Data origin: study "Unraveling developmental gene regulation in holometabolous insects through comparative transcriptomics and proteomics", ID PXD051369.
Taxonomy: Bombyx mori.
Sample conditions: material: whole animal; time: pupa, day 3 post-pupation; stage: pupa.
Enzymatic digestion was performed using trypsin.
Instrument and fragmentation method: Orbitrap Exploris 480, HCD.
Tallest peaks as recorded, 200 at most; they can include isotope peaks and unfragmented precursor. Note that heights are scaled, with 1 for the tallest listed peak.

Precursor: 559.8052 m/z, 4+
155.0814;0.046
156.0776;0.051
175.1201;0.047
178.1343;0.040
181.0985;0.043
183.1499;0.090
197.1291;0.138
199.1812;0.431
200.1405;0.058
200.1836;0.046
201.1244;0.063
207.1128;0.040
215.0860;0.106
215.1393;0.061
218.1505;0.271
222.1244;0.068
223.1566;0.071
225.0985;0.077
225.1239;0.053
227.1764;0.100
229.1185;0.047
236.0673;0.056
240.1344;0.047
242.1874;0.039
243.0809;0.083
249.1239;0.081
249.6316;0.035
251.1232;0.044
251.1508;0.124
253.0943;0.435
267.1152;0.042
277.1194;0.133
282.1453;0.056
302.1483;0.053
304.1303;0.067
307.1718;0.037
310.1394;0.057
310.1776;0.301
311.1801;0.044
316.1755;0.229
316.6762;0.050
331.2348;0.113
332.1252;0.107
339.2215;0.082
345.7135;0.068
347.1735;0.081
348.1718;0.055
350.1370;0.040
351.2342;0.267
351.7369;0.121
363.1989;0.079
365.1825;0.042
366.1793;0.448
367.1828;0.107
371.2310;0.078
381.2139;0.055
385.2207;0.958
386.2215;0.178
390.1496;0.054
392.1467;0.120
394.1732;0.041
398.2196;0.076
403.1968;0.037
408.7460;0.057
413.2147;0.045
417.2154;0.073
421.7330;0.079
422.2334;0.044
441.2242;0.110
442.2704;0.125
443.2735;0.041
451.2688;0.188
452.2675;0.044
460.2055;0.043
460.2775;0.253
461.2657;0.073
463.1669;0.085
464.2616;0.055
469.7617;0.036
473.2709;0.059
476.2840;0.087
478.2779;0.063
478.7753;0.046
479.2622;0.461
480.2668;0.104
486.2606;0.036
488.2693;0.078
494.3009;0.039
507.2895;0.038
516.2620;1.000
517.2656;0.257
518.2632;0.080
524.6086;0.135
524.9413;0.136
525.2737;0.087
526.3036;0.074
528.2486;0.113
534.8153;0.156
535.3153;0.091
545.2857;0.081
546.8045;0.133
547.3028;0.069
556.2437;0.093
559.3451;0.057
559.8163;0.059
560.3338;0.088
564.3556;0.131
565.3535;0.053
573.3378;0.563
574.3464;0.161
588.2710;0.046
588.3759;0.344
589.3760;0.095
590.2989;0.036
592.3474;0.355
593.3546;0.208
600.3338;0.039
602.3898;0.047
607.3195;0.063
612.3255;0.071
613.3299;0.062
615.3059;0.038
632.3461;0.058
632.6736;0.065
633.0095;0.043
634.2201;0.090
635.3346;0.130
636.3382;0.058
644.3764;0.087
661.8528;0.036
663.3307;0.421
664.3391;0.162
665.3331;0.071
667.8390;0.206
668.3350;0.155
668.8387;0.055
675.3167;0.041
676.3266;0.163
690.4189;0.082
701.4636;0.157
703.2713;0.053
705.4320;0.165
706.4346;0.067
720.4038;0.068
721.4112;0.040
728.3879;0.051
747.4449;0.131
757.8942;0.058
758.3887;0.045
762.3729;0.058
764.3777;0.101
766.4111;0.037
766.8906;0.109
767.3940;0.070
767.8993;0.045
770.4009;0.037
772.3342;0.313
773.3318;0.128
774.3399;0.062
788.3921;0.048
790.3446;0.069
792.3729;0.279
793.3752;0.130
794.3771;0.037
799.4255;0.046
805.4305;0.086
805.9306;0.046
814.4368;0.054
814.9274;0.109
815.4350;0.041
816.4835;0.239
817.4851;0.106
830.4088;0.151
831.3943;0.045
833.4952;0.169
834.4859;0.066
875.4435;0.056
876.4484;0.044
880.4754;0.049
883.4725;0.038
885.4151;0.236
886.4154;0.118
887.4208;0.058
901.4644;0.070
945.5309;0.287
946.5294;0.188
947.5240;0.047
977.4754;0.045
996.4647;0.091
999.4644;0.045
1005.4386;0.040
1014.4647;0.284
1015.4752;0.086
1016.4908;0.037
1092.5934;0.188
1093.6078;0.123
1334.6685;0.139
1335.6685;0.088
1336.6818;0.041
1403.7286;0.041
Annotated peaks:
m/z 218.1505: y2
m/z 331.2348: y3
m/z 460.2775: y4
m/z 588.3759: y5
m/z 701.4636: y6
m/z 351.2342: y6^2
m/z 816.4835: y7
m/z 408.7460: y7^2
m/z 945.5309: y8
m/z 473.2709: y8^2
m/z 1092.5934: y9
m/z 546.8045: y9^2
m/z 612.3255: y10^2
m/z 1403.7286: y12
m/z 766.4111: y13^2
m/z 632.3461: y16^3
m/z 227.1764: b2
m/z 479.2622: b4
m/z 240.1344: b4^2
m/z 592.3474: b5
m/z 705.4320: b6
m/z 833.4952: b7
m/z 507.2895: b9^2
m/z 200.1405: y2-18
m/z 201.1244: y2-17
m/z 442.2704: y4-18
m/z 222.1244: y4-17^2
m/z 464.2616: y8-18^2
m/z 757.8942: y13-17^2
m/z 814.4368: y14-17^2
m/z 880.4754: b15-17^2
m/z 199.1812: a2
m/z 451.2688: a4
m/z 564.3556: a5
m/z 366.1793: int LDH
m/z 371.2310: int IKE
m/z 392.1467: int FED
m/z 486.2606: int EDIK
m/z 200.1836: a2 M+1
m/z 351.7369: y6^2 M+1
m/z 367.1828: int LDH M+1
m/z 443.2735: y4-18 M+1
m/z 480.2668: b4 M+1
m/z 547.3028: y9^2 M+1
m/z 565.3535: a5 M+1
m/z 589.3760: y5 M+1
m/z 593.3546: b5 M+1
m/z 706.4346: b6 M+1
m/z 817.4851: y7 M+1
m/z 946.5294: y8 M+1
Best match: LLDHILQPT[Dehydrated]MFEDIKEIAK
Match confidence: high
Modifications: dehydration on T9
Calculated monoisotopic mass: 2235.1973 Da
Intensity explained: 32%
Bonds covered: 15 of 18